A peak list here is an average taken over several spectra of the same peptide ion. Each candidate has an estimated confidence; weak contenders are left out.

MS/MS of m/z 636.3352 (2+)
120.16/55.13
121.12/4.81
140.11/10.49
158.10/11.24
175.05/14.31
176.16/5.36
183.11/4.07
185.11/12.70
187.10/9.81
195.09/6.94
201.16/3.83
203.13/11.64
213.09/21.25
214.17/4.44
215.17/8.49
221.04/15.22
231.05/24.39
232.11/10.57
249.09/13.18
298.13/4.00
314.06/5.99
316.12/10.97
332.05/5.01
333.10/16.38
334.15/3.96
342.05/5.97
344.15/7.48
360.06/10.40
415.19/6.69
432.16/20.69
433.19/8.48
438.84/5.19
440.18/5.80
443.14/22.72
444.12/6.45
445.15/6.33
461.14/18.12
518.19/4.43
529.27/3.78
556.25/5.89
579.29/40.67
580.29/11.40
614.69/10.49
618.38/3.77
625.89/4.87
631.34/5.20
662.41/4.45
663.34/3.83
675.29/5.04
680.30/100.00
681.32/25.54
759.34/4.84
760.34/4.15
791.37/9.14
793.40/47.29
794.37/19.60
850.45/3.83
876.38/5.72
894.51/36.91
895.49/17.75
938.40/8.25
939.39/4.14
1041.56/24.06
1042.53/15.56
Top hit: ETFTLTFVTGR
Conf.: 0.99
Monoisotopic mass: 1270.6558 Da
Intensity explained: 69%
Backbone bonds with an ion: 9 of 10
Order not fixed by the main ion series: E1-T2
Annotation: 680.30 y6; 120.16 immonium F; 793.40 y7; 579.29 y5; 894.51 y8; 681.32 y6 M+1; 231.05 b2; 1041.56 y9; 213.09 b2-H2O; 432.16 y4; 794.37 y7 M+1; 461.14 b4-H2O; 895.49 y8 M+1; 333.10 y3; 1042.53 y9 M+1; 175.05 y1; 203.13 a2; 580.29 y5 M+1; 158.10 y1-NH3; 316.12 y3-NH3; 232.11 y2; 360.06 b3-H2O; 415.19 y4-NH3; 876.38 y8-H2O; 675.29 b6-H2O; 662.41 y6-H2O; 939.39 b8

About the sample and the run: The biological source of the sample is Zea mays. Fragmented using HCD. Fragment masses are of low resolution, good to about 0.5 m/z.